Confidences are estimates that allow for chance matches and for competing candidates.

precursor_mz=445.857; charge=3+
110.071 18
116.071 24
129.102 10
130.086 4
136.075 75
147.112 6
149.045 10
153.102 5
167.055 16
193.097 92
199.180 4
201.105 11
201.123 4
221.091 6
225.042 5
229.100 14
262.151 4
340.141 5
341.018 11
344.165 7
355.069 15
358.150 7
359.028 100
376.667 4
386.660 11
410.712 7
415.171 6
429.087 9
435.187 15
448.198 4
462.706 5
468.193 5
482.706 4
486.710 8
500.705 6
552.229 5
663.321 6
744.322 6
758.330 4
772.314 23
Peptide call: GYGYHGYGHPMP 80%; else something unlisted 20%
Observed mass: 1334.549 Da
What each peak is: 110.071 [H immonium], 116.071 [y1], 136.075 [Y immonium], 193.097 [a2], 221.091 [b2], 229.100 [y2-H2O], 344.165 [y3], 358.150 [internal GYH], 415.171 [internal GYHG], 448.198 [y8++], 758.330 [y7]

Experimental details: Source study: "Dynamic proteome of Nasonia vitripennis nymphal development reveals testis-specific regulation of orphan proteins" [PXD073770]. The sample is from Nasonia vitripennis. Enzyme used for proteolysis: trypsin. Instrument: Q Exactive HF.